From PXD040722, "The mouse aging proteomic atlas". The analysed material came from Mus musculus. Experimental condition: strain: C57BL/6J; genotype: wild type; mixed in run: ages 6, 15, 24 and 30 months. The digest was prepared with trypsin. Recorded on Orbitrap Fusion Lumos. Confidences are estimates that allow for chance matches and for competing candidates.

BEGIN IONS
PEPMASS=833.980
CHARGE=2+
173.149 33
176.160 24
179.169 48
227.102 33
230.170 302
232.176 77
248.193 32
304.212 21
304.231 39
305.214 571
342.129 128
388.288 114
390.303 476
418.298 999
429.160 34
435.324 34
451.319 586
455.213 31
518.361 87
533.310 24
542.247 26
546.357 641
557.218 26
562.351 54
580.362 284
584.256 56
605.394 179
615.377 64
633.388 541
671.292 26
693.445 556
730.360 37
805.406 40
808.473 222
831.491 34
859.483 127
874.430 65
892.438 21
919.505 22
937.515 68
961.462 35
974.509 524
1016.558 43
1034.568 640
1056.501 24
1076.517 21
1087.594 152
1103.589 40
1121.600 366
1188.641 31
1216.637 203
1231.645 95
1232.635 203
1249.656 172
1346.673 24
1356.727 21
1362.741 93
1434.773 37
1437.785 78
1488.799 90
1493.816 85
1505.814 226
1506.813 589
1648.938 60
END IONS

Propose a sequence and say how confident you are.
[TMTpro]-IQSPEDLEK[TMTpro] [99%]

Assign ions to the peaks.
418.298 is b1+ | 546.357 is b2+ | 1034.568 is y6+ | 451.319 is y1+ | 305.214 is cleaved tag | 693.445 is y3+ | 633.388 is b3+ | 974.509 is b6+ | 390.303 is a1+ | 1121.600 is y7+ | 580.362 is y2+ | 808.473 is y4+ | 1216.637 is b8+ | 1232.635 is y8-NH3+ | 605.394 is a3+ | 1249.656 is y8+ | 1087.594 is b7+ | 342.129 is int(PED) | 859.483 is b5+ | 1231.645 is y8-H2O+ | 518.361 is a2+ | 937.515 is y5+ | 615.377 is b3-H2O+ | 584.256 is int(PEDLE) | 562.351 is y2-H2O+ | 1016.558 is y6-H2O+ | 1103.589 is y7-H2O+ | 831.491 is a5+ | 429.160 is int(SPED) | 227.102 is int(PE) | 455.213 is int(PEDL) | 1188.641 is a8+ | 919.505 is y5-H2O+

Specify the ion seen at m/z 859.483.
m/z 859.483 represents b5+, namely the first 5 residues (IQSPE), charge 1+.

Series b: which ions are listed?
b1, b2, b3, b5, b6, b7 and b8.

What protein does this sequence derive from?
Glutathione S-transferase A1 (Gsta1, P13745), residues 35 to 43; the same sequence is also encoded elsewhere (other genes: 3).